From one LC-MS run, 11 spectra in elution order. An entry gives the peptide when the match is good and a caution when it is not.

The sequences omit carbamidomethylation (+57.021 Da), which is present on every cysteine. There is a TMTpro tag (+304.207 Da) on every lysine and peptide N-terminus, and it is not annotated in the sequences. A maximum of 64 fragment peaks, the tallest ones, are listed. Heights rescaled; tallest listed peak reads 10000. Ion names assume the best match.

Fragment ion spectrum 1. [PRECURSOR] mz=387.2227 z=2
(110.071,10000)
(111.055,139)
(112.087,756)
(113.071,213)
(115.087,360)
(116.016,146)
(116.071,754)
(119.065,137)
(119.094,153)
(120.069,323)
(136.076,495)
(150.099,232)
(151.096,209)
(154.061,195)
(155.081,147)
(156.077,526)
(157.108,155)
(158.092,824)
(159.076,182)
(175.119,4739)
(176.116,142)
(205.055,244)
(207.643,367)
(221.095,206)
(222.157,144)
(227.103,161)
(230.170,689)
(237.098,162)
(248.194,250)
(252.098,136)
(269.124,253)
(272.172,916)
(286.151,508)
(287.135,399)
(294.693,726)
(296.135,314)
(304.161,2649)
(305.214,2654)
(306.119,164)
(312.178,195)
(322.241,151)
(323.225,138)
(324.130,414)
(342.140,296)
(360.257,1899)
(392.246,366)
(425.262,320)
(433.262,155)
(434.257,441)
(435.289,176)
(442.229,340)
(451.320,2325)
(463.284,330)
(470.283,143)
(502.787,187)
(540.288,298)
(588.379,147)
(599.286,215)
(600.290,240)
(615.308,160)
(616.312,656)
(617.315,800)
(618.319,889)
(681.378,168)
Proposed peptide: unassigned

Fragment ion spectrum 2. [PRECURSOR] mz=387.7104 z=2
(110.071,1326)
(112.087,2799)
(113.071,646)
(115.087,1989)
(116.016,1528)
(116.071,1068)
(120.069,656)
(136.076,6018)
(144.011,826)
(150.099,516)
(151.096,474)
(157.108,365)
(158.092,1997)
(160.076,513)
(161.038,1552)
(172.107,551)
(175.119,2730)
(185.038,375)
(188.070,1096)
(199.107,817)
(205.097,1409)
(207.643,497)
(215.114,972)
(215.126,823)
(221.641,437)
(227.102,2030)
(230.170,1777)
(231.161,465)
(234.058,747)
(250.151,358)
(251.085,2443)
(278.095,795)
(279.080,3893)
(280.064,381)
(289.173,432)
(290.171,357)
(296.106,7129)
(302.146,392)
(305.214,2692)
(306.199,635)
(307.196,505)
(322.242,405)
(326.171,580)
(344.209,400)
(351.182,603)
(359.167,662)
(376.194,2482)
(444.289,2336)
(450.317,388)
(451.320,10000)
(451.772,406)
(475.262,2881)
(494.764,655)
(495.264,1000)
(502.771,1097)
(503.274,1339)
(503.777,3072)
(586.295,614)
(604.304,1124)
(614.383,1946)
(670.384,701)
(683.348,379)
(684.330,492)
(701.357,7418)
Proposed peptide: unknown

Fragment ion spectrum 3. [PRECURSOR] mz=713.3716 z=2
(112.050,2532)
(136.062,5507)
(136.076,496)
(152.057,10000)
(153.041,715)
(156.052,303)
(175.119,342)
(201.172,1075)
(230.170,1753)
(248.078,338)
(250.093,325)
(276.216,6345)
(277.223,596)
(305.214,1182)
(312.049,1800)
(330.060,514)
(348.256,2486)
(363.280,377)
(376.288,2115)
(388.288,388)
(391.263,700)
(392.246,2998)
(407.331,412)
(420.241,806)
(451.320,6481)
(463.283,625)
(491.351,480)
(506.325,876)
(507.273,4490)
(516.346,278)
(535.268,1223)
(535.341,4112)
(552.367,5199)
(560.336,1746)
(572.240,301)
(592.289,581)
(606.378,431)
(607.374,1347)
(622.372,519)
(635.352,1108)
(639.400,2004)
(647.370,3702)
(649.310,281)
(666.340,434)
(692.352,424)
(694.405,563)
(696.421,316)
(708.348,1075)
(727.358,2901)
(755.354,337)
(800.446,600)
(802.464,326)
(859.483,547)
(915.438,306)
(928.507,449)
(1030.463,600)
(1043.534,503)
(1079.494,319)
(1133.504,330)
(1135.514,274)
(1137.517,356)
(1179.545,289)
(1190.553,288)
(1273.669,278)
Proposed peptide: unassigned

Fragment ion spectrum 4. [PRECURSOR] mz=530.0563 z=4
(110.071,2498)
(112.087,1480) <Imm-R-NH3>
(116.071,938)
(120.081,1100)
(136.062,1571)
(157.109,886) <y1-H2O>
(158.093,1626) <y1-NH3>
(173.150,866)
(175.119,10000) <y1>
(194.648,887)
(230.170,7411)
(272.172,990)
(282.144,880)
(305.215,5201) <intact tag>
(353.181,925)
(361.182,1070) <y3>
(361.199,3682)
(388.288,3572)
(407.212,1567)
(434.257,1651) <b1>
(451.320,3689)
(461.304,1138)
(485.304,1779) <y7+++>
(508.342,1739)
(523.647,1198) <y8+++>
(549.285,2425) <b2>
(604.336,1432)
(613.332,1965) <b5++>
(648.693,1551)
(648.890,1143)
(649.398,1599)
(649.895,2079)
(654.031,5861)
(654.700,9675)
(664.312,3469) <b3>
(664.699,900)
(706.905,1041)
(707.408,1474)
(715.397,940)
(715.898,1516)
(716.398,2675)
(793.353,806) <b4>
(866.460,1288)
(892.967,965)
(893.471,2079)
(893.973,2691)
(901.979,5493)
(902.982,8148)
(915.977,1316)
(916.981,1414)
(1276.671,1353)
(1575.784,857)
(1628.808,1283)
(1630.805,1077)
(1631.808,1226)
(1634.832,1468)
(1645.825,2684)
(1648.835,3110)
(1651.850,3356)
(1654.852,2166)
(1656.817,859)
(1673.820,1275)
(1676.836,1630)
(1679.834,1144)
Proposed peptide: EDDEKVKGER (confidence 95%)
Precursor error: +0.7 ppm
Residues whose order the peaks leave open: V6-K7, G8-E9

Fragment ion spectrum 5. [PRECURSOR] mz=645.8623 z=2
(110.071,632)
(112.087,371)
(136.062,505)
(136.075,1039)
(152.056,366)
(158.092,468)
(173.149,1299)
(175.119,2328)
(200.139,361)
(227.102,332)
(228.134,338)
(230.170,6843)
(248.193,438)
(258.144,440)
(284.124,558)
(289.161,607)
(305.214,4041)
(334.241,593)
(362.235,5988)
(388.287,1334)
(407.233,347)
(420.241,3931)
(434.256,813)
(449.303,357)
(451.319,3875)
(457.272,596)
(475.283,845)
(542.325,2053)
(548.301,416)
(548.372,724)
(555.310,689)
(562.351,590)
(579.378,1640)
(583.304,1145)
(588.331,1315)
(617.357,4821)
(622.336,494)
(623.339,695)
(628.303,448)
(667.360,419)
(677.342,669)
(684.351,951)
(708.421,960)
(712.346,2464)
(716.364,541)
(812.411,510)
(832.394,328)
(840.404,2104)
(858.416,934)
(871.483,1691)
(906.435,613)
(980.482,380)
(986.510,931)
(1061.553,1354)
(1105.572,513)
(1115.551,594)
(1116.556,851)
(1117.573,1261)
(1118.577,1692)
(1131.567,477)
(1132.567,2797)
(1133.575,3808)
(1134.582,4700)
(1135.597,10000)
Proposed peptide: unidentified

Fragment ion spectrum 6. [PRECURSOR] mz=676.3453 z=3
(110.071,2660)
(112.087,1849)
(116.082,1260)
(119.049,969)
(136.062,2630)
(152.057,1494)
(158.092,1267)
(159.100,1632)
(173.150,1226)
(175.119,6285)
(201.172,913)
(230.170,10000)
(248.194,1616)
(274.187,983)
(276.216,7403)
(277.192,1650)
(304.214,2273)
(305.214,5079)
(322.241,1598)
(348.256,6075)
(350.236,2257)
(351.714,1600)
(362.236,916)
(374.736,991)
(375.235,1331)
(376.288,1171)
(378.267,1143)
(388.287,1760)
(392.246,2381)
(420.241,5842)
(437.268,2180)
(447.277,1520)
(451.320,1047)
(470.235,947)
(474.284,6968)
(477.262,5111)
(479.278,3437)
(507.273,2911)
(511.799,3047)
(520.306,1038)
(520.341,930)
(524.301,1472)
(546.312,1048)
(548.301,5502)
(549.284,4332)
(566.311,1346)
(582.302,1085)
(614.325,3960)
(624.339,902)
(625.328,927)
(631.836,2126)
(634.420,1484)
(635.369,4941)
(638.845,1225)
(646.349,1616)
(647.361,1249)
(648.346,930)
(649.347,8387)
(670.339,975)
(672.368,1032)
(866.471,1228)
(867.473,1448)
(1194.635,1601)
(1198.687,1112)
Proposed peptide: not identified

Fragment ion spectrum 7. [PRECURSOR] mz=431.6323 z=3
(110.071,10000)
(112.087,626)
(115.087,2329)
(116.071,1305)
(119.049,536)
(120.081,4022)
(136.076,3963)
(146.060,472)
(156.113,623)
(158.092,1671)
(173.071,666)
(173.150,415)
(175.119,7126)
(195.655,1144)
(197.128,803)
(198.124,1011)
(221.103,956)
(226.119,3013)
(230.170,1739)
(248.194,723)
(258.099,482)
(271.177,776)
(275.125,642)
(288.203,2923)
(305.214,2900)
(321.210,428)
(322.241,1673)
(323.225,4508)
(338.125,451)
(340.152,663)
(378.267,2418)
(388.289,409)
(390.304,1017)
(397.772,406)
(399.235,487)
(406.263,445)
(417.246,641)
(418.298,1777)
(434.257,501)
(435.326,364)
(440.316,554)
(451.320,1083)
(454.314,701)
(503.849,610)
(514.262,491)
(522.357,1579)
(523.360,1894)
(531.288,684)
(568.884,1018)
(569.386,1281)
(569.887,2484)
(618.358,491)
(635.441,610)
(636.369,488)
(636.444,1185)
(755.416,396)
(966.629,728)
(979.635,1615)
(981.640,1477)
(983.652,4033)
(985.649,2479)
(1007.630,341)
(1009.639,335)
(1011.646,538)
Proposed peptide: unassigned

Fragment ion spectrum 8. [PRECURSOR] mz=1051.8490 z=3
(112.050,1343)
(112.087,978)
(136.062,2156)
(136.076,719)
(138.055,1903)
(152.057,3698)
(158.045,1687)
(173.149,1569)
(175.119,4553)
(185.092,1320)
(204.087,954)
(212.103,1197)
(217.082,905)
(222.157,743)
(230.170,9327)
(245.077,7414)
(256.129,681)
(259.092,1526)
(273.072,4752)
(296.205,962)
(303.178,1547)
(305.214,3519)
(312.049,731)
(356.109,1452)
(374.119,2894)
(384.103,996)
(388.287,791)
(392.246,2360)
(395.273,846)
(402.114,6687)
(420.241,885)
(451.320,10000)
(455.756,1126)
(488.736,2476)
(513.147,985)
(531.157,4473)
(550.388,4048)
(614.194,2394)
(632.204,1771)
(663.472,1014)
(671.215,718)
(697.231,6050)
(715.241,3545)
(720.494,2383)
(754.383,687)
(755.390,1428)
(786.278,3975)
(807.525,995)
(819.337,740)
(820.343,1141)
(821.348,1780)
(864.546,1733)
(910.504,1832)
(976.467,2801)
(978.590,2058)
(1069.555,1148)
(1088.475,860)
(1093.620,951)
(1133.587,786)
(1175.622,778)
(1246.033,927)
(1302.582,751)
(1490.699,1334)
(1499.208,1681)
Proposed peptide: unassigned

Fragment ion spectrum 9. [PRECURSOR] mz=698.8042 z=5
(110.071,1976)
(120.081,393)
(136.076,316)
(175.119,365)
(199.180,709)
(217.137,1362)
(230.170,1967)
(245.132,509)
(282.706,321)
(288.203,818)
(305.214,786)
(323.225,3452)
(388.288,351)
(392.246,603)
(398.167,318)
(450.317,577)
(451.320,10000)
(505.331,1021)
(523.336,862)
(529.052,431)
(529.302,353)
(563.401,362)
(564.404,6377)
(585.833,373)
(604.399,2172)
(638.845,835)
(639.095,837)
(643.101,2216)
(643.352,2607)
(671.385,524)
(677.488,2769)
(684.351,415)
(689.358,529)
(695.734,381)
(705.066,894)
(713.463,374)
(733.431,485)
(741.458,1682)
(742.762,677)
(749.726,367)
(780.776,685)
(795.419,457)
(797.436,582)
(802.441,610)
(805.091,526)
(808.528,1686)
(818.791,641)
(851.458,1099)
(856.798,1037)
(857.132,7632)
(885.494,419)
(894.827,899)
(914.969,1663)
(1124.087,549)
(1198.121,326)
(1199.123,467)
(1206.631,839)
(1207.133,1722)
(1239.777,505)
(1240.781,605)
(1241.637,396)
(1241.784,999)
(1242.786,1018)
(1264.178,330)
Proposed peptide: unassigned

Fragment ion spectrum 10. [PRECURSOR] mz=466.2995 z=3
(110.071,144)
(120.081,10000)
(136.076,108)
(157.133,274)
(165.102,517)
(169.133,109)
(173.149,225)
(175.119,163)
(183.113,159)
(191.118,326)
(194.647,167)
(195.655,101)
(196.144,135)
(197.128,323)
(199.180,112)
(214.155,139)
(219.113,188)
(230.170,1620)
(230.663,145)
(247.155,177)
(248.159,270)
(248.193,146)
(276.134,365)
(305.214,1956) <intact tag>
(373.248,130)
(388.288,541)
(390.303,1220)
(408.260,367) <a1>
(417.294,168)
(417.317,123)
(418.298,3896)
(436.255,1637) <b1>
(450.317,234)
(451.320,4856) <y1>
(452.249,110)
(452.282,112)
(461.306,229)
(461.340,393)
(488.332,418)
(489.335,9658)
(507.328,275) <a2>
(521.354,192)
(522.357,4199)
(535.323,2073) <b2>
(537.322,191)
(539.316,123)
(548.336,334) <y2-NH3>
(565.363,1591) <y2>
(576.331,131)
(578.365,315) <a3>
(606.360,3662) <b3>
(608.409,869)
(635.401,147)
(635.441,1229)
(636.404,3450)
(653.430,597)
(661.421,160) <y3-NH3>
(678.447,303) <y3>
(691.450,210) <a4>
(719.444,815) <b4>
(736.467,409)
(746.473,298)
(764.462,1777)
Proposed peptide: MVALLNK (confidence 90%)
Precursor error: -0.2 ppm
Residues whose order the peaks leave open: none

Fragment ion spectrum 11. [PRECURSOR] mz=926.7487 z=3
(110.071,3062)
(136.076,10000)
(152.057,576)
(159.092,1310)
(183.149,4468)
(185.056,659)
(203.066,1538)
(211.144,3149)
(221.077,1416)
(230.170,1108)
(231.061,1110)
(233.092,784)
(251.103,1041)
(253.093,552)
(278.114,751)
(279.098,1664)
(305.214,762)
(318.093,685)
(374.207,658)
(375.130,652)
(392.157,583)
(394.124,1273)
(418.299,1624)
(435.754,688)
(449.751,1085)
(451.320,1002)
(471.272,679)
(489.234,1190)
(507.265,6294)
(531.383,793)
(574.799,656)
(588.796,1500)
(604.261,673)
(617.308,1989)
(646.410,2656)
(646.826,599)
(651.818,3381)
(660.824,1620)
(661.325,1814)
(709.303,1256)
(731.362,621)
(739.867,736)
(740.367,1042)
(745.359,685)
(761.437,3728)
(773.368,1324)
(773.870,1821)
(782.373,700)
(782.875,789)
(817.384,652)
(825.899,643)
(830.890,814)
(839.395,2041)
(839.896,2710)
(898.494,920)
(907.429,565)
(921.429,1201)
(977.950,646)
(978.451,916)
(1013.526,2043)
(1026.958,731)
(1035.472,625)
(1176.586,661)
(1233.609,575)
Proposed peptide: unidentified

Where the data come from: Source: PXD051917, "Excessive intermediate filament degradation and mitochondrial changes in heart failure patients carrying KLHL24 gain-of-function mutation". Sample source (organism): Homo sapiens. The digestion used trypsin. Acquired on Orbitrap Exploris 480 with HCD.